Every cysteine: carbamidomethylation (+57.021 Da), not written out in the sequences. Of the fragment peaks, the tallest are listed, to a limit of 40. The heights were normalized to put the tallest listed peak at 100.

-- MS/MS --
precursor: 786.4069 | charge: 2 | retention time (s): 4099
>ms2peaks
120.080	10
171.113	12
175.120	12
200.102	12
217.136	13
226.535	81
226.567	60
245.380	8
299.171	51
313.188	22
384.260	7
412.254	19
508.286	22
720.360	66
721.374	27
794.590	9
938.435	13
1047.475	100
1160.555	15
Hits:
1) VAQLLPDDPDYGLR [0.99]
Bonds covered: 7 of 13 | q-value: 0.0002 | Observed mass: 1570.799 Da | Residues the ladder does not order: V1-A2, P6-D8, P9-D10, Y11-L13
Peaks accounted for:
mz,ion
171.113,b2
175.120,y1
200.102,int. AQ
299.171,b3
313.188,int. AQL
384.260,a4
412.254,b4
508.286,y4
720.360,y6
1047.475,y9
1160.555,y10

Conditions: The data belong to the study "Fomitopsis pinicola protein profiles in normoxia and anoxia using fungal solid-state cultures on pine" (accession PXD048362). The sample was sourced from Fomitopsis pinicola. The protease used was trypsin. The peptides were measured on Orbitrap Exploris 480.